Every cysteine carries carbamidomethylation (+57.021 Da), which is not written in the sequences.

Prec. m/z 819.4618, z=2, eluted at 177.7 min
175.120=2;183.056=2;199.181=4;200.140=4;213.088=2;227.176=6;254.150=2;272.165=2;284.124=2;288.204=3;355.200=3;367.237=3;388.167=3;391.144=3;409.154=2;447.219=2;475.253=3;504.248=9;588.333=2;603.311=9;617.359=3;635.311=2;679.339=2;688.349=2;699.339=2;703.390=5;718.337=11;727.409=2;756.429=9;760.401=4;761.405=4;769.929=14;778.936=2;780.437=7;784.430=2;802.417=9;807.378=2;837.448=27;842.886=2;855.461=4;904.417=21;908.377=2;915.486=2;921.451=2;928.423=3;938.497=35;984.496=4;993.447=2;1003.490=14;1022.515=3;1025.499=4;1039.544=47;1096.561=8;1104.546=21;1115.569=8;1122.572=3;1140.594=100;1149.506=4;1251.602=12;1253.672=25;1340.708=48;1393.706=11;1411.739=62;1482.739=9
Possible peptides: {"ILASLTTTGYISELR": "firm, 99%"}
Modified residues: none | Precursor mass error: +3.3 ppm | Intensity explained: 59% | Bonds covered: 10 of 14 | Precursor neutral mass: 1636.909 Da | Stretches of unproven order: G9-Y10, I11-E13
Explained peaks:
175.120=2 [y1];183.056=2 [?];199.181=4 [a2];200.140=4 [?];213.088=2 [?];227.176=6 [b2];254.150=2 [?];272.165=2 [?];284.124=2 [?];288.204=3 [y2];355.200=3 [?];367.237=3 [b4-H2O];388.167=3 [?];391.144=3 [?];409.154=2 [?];447.219=2 [?];475.253=3 [?];504.248=9 [?];588.333=2 [?];603.311=9 [?];617.359=3 [y5];635.311=2 [?];679.339=2 [?];688.349=2 [?];699.339=2 [?];703.390=5 [?];718.337=11 [?];727.409=2 [?];756.429=9 [?];760.401=4 [?];761.405=4 [?];769.929=14 [?];778.936=2 [?];780.437=7 [?];784.430=2 [?];802.417=9 [?];807.378=2 [?];837.448=27 [y7];842.886=2 [?];855.461=4 [?];904.417=21 [?];908.377=2 [?];915.486=2 [?];921.451=2 [?];928.423=3 [?];938.497=35 [y8];984.496=4 [?];993.447=2 [?];1003.490=14 [?];1022.515=3 [y9-NH3];1025.499=4 [?];1039.544=47 [y9];1096.561=8 [?];1104.546=21 [?];1115.569=8 [?];1122.572=3 [y10-H2O];1140.594=100 [y10];1149.506=4 [?];1251.602=12 [?];1253.672=25 [y11];1340.708=48 [y12];1393.706=11 [?];1411.739=62 [y13];1482.739=9 [?]

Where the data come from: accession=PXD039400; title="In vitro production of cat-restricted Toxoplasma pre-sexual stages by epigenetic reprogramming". Organisms in this study: Homo sapiens and Toxoplasma gondii RH. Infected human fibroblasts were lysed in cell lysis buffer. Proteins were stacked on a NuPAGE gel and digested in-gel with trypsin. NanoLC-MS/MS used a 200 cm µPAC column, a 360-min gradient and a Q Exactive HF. Sample conditions: strain: RH AP2XII-1 mAID / AP2XI-2 mAID; material: infected human foreskin fibroblast cells; genotype: AP2XII-1 and AP2XI-2 conditional double knockdown (auxin-inducible degron); treatment: indole-3-acetic acid (AP2 depletion); time: 48 h; medium: DMEM with 10% fetal bovine serum. The digestion used trypsin. The instrument in this experiment was Q Exactive HF.